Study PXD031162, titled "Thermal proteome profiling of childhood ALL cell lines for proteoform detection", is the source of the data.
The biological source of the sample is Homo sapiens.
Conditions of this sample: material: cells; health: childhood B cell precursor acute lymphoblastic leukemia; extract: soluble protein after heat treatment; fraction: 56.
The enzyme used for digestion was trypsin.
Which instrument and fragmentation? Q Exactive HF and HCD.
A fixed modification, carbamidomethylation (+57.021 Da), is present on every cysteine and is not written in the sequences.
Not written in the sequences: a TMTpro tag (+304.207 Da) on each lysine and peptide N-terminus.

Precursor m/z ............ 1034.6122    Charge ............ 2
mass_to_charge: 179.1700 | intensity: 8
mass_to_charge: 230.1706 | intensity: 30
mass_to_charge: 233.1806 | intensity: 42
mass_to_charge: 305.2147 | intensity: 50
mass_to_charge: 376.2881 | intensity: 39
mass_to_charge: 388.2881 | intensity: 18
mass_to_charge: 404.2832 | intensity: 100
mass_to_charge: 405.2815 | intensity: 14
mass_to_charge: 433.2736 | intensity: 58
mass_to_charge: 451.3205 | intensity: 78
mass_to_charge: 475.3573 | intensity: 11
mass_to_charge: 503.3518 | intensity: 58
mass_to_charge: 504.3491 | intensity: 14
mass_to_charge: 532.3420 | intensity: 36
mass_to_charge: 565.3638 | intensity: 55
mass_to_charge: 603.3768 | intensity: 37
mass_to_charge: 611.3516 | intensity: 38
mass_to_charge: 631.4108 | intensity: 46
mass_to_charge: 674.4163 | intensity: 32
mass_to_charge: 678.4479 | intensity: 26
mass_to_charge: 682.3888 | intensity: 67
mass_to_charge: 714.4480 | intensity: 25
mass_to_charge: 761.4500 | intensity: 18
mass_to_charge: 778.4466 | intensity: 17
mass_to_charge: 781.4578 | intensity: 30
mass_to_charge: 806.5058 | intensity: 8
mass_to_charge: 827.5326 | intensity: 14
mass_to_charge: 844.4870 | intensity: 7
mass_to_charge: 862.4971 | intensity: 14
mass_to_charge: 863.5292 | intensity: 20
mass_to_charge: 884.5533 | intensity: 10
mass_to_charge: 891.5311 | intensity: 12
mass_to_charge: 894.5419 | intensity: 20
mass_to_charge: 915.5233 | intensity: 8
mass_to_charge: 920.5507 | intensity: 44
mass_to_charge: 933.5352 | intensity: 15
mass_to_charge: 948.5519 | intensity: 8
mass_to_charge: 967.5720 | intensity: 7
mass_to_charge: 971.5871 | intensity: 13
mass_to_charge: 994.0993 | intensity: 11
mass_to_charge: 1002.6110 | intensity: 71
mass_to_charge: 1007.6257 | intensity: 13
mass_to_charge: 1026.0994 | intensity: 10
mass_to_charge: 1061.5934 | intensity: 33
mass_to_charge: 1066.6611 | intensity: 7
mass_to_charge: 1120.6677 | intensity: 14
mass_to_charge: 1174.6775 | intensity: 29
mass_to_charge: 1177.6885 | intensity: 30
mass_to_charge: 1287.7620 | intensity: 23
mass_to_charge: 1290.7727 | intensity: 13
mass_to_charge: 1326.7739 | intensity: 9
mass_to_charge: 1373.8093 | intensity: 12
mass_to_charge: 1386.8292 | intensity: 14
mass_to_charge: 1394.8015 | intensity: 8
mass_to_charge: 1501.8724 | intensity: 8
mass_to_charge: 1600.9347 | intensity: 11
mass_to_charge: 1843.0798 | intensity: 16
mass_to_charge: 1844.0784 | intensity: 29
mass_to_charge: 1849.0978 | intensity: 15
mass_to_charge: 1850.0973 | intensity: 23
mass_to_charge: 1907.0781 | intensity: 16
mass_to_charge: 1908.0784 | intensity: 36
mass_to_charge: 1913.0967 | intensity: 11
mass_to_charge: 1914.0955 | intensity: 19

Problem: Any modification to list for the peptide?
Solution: No reportable modification.

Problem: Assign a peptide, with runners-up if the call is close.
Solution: QVAASTAQLLVACK [0.99]

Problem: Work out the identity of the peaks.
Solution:
- 451.3205: y(1)
- 682.3888: y(3)
- 433.2736: b(1)
- 305.2147: intact tag
- 611.3516: y(2)
- 603.3768: b(3)
- 532.3420: b(2)
- 1061.5934: b(8)
- 674.4163: b(4)
- 781.4578: y(4)
- 1174.6775: b(9)
- 1287.7620: b(10)
- 894.5419: y(5)
- 761.4500: b(5)
- 933.5352: b(7)
- 405.2815: a(1)
- 862.4971: b(6)
- 504.3491: a(2)
- 1386.8292: b(11)
- 1007.6257: y(6)
- 1026.0994: precursor-NH3++
- 1394.8015: y(10)
- 915.5233: b(7)-H2O
- 844.4870: b(6)-H2O

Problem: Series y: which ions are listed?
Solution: y1, y2, y3, y4, y5, y6 and y10.

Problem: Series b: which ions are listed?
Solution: b1, b2, b3, b4, b5, b6, b7, b8, b9, b10 and b11.

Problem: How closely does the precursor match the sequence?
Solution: The computed m/z is 1034.6076; the error is therefore +4.4 ppm.